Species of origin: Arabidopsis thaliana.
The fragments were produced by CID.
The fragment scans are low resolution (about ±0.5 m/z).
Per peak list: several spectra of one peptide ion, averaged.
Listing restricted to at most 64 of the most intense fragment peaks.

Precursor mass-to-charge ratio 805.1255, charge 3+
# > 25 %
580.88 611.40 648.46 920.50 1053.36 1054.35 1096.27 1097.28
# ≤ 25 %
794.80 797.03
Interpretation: (itraq8)-FGEVAEATSVVVLPVC(cam)K(itraq8) [low]
Annotation:
y_5	920.50
b_10++	648.46
y_2	611.40
y_12-H2O++ or b_13-H2O++	794.80